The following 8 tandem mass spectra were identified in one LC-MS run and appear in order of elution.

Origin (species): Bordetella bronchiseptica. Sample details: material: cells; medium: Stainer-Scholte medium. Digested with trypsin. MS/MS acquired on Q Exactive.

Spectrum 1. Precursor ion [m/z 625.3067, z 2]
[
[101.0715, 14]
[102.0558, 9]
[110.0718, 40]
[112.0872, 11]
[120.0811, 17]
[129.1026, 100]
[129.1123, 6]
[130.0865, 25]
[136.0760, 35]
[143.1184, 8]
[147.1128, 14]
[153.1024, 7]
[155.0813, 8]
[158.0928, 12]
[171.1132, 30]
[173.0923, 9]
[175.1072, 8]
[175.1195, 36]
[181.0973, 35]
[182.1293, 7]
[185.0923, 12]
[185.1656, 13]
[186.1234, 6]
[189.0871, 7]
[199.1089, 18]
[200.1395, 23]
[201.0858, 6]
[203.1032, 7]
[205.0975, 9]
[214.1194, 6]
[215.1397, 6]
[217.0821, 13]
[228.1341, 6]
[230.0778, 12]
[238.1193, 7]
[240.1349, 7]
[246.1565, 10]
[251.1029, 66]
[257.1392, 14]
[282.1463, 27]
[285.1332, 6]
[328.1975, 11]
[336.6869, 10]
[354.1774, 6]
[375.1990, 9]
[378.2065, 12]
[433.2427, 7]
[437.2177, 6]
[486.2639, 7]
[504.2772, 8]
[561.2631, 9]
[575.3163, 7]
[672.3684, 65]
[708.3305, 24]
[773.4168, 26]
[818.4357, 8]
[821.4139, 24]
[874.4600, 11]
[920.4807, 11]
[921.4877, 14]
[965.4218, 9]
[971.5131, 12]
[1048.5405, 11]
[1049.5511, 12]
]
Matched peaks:
| m/z | ion |
|---|---|
| 147.1128 | y1 |
| 433.2427 | y4 |
| 504.2772 | y5 |
| 575.3163 | y6 |
| 672.3684 | y7 |
| 336.6869 | y7²⁺ |
| 773.4168 | y8 |
| 874.4600 | y9 |
| 971.5131 | y10 |
| 486.2639 | y10²⁺ |
| 129.1026 | y1-H2O |
| 130.0865 | y1-NH3 |
| 200.1395 | y2-H2O |
| 378.2065 | y8-H2O²⁺ |
| 251.1029 | a2 |
| 240.1349 | internal PAA |
| 354.1774 | internal PAAN |
| 136.0760 | immonium Y |
Likeliest peptide: DYPTTPAANTAK - near certain
Molecular formula: C54H84N14O20
Monoisotopic mass: 1248.5986 Da
Intensity explained: 43%
Protein: Cell division coordinator CpoB (cpoB, A0ABR4RHQ8)
Measured neutral mass: 1248.599 Da

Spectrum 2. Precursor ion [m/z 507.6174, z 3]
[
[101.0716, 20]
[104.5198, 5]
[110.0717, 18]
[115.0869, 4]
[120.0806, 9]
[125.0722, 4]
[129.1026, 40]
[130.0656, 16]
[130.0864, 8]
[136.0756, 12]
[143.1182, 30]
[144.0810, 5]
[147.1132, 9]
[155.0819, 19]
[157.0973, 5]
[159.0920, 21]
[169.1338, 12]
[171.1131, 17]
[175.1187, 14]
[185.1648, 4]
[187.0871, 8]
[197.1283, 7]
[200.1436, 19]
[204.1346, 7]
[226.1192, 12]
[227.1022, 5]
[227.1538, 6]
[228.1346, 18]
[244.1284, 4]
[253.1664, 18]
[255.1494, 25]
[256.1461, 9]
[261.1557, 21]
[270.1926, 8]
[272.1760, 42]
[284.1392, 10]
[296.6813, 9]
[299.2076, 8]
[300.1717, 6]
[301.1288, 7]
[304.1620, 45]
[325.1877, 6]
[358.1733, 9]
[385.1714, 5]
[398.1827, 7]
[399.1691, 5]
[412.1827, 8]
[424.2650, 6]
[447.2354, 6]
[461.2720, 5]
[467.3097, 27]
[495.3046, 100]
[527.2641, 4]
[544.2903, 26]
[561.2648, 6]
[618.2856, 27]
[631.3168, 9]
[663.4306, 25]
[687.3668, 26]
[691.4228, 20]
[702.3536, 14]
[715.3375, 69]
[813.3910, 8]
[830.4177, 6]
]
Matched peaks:
| m/z | ion |
|---|---|
| 147.1132 | y1 |
| 261.1557 | y2 |
| 447.2354 | y3 |
| 544.2903 | y4 |
| 631.3168 | y5 |
| 702.3536 | y6 |
| 830.4177 | y7 |
| 270.1926 | b2 |
| 424.2650 | b4 |
| 495.3046 | b5 |
| 296.6813 | b6²⁺ |
| 691.4228 | b7 |
| 129.1026 | y1-H2O |
| 130.0864 | y1-NH3 |
| 244.1284 | y2-NH3 |
| 527.2641 | y4-NH3 |
| 813.3910 | y7-NH3 |
| 253.1664 | b2-NH3 |
| 175.1187 | b3-H2O²⁺ |
| 467.3097 | a5 |
| 663.4306 | a7 |
| 226.1192 | internal PGA |
| 325.1877 | internal PVQ |
| 398.1827 | internal PWN |
| 101.0716 | immonium Q |
| 159.0920 | immonium W |
Likeliest peptide: IRPGAPVQASPWNK - near certain
Molecular formula: C69H109N21O18
Monoisotopic mass: 1519.8259 Da
Intensity explained: 45%
Protein: Multidrug efflux periplasmic linker protein BpeA (bpeA, A0ABR4R9J4)
Measured neutral mass: 1519.830 Da

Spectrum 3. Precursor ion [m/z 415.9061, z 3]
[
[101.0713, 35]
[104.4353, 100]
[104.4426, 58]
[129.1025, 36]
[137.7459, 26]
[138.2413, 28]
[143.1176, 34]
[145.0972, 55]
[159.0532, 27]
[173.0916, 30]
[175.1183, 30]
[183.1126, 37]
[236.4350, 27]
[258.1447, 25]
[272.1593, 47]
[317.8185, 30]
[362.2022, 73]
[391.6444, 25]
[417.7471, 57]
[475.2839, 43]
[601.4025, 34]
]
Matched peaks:
| m/z | ion |
|---|---|
| 362.2022 | y3 |
| 475.2839 | y4 |
| 173.0916 | b2 |
| 272.1593 | b3 |
| 129.1025 | y1-H2O |
| 258.1447 | y2-NH3 |
| 145.0972 | a2 |
| 101.0713 | immonium Q |
Likeliest peptide: TAVAVDTIISQK - very likely
Molecular formula: C54H96N14O19
Monoisotopic mass: 1244.6976 Da
Intensity explained: 40%
Protein: ATP synthase subunit alpha (atpA, Q7WEM7)
Measured neutral mass: 1244.696 Da

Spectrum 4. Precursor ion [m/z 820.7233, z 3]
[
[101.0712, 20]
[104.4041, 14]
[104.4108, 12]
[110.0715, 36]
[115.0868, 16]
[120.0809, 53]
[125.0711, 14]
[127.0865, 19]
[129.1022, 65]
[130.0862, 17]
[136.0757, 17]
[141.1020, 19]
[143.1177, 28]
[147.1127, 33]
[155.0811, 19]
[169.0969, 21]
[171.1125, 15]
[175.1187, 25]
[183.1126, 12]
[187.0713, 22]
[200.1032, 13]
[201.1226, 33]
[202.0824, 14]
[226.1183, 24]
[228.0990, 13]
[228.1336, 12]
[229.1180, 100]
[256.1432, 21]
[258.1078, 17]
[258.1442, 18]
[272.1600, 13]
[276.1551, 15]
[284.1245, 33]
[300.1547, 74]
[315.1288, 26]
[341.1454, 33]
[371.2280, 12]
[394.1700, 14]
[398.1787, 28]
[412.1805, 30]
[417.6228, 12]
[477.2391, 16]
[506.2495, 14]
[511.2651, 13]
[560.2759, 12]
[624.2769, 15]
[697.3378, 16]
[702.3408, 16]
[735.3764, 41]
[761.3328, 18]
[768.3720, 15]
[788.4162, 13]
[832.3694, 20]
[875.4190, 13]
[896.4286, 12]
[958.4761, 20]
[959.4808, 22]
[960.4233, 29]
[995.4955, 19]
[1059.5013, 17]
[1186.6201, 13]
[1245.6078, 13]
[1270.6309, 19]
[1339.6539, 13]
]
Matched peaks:
| m/z | ion |
|---|---|
| 175.1187 | y1 |
| 477.2391 | y4 |
| 624.2769 | y5 |
| 761.3328 | y6 |
| 832.3694 | y7 |
| 960.4233 | y8 |
| 1059.5013 | y9 |
| 1245.6078 | y11 |
| 702.3408 | y13²⁺ |
| 875.4190 | y17²⁺ |
| 229.1180 | b2 |
| 300.1547 | b3 |
| 560.2759 | y5-CH4SO |
| 697.3378 | y6-CH4SO |
| 768.3720 | y7-CH4SO |
| 896.4286 | y8-CH4SO |
| 995.4955 | y9-CH4SO |
| 201.1226 | a2 |
| 272.1600 | a3 |
| 200.1032 | internal AAG |
| 226.1183 | internal AGP |
| 258.1078 | internal DAA |
| 284.1245 | internal PAD |
| 315.1288 | internal DAAG |
| 341.1454 | internal GPAD |
| 412.1805 | internal PADAG |
| 101.0712 | immonium Q |
| 110.0715 | immonium H |
| 120.0809 | immonium F |
Likeliest peptide: IDAAGPADAGFAGTSVVQAHM(+15.99)TNSR - near certain
Molecular formula: C102H162N32O37S
Monoisotopic mass: 2459.1499 Da
Intensity explained: 53%
Protein: Hydantoinase B/oxoprolinase (L490_2794, A0ABR4RJK1)
Measured neutral mass: 2459.148 Da

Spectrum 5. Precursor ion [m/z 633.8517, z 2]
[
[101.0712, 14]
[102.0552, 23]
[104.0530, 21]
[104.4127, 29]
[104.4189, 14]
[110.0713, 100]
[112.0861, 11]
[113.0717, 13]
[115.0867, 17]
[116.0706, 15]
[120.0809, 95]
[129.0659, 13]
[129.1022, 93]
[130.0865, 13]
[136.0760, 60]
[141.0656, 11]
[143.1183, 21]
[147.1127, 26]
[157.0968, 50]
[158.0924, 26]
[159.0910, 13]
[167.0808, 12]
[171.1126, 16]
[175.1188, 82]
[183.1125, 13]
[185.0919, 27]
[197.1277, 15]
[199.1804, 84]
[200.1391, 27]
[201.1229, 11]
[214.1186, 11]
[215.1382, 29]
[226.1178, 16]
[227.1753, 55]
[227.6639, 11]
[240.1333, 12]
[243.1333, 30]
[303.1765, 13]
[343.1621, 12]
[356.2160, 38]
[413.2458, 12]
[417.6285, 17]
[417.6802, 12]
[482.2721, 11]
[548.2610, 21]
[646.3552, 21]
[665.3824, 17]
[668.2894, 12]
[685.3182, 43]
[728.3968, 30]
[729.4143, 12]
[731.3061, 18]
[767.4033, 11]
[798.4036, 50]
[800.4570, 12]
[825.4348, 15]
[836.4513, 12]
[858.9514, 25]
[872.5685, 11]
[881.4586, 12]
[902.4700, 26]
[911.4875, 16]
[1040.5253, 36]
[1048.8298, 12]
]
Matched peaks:
| m/z | ion |
|---|---|
| 175.1188 | y1 |
| 303.1765 | y2 |
| 548.2610 | y4 |
| 685.3182 | y5 |
| 343.1621 | y5²⁺ |
| 798.4036 | y6 |
| 911.4875 | y7 |
| 1040.5253 | y8 |
| 227.1753 | b2 |
| 356.2160 | b3 |
| 158.0924 | y1-NH3 |
| 668.2894 | y5-NH3 |
| 199.1804 | a2 |
| 101.0712 | immonium Q |
| 102.0552 | immonium E |
| 104.0530 | immonium M |
| 110.0713 | immonium H |
| 112.0861 | immonium R-NH3 |
Likeliest peptide: LLEILHNMQR - near certain
Molecular formula: C55H95N17O15S
Monoisotopic mass: 1265.6914 Da
Intensity explained: 40%
Protein: 3-hydroxyacyl-CoA dehydrogenase, NAD binding domain protein (L490_4408, A0ABR4RMZ7)
Measured neutral mass: 1265.689 Da

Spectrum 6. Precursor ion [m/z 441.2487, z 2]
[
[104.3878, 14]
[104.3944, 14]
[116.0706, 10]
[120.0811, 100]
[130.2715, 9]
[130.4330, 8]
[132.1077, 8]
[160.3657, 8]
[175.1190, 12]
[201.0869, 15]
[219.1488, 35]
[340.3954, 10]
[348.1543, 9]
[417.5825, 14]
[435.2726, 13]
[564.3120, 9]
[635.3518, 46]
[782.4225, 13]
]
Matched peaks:
| m/z | ion |
|---|---|
| 175.1190 | y1 |
| 435.2726 | y3 |
| 564.3120 | y4 |
| 635.3518 | y5 |
| 782.4225 | y6 |
| 219.1488 | a2 |
| 201.0869 | internal AE |
| 348.1543 | internal FAE |
| 120.0811 | immonium F |
Likeliest peptide: VFAEFLR - near certain
Molecular formula: C43H64N10O10
Monoisotopic mass: 880.4807 Da
Intensity explained: 73%
Protein: tRNA-specific 2-thiouridylase MnmA (mnmA, Q7U387)
Measured neutral mass: 880.483 Da

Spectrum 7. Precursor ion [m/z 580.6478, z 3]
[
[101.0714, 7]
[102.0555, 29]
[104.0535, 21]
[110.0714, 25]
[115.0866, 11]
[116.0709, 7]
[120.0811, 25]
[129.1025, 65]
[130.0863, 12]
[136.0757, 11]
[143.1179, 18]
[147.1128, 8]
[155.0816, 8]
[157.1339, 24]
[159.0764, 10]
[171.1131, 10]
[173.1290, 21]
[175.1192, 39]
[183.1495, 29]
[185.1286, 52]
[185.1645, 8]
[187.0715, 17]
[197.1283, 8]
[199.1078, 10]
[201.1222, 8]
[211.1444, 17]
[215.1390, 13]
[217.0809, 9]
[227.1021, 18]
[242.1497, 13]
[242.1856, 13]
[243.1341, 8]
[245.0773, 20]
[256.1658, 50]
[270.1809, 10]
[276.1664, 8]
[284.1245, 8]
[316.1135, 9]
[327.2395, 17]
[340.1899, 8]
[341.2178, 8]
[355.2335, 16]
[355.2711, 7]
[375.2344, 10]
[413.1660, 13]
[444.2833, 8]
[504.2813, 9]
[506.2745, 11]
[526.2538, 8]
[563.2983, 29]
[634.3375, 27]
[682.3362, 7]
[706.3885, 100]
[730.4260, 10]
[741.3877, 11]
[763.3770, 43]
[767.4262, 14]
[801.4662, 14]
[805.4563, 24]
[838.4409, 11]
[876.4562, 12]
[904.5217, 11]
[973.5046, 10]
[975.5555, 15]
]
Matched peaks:
| m/z | ion |
|---|---|
| 175.1192 | y1 |
| 276.1664 | y2 |
| 375.2344 | y3 |
| 506.2745 | y4 |
| 563.2983 | y5 |
| 634.3375 | y6 |
| 763.3770 | y7 |
| 876.4562 | y8 |
| 973.5046 | y9 |
| 242.1856 | b2 |
| 355.2711 | b3 |
| 767.4262 | b7 |
| 284.1245 | internal PEG |
| 316.1135 | internal EGE |
| 413.1660 | internal PEGE |
| 102.0555 | immonium E |
| 104.0535 | immonium M |
Likeliest peptide: LKLPEGEPIEAGMVTR - near certain
Molecular formula: C76H130N20O24S
Monoisotopic mass: 1738.9288 Da
Intensity explained: 27%
Protein: Protein translocase subunit SecA (secA, Q7WFT1)
Measured neutral mass: 1738.922 Da

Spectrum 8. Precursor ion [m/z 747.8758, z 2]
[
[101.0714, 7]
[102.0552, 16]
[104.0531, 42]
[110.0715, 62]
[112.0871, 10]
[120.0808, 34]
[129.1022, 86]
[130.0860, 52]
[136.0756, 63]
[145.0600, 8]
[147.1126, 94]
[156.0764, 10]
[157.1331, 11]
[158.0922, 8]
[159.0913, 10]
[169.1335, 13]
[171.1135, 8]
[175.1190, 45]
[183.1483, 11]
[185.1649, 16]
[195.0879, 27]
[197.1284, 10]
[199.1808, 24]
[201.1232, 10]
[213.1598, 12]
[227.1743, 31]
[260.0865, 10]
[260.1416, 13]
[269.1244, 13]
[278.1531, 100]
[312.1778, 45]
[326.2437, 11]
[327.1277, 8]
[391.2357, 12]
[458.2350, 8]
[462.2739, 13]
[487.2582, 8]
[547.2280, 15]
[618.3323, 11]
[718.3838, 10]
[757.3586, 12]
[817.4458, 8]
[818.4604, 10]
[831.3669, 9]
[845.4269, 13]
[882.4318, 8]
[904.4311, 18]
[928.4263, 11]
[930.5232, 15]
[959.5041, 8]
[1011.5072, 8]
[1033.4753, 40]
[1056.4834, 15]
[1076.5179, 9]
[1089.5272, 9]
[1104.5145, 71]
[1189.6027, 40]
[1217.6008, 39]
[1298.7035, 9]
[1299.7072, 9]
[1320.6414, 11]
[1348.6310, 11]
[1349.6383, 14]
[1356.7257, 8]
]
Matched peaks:
| m/z | ion |
|---|---|
| 147.1126 | y1 |
| 278.1531 | y2 |
| 391.2357 | y3 |
| 462.2739 | y4 |
| 618.3323 | y10²⁺ |
| 145.0600 | b2 |
| 260.0865 | b3 |
| 547.2280 | b5 |
| 757.3586 | b7 |
| 904.4311 | b8 |
| 1033.4753 | b9 |
| 1104.5145 | b10 |
| 1217.6008 | b11 |
| 1348.6310 | b12 |
| 129.1022 | y1-H2O |
| 130.0860 | y1-NH3 |
| 260.1416 | y2-H2O |
| 1076.5179 | a10 |
| 1189.6027 | a11 |
| 1320.6414 | a12 |
| 102.0552 | immonium E |
| 104.0531 | immonium M |
| 112.0871 | immonium R-NH3 |
| 120.0808 | immonium F |
| 1349.6383 | b12 M+1 |
Likeliest peptide: SGDMRPLFEAIMK - near certain
Molecular formula: C65H107N17O19S2
Monoisotopic mass: 1493.7371 Da
Intensity explained: 56%
Protein: Large ribosomal subunit assembly factor BipA (typA, A0ABR4RCL0)
Measured neutral mass: 1493.737 Da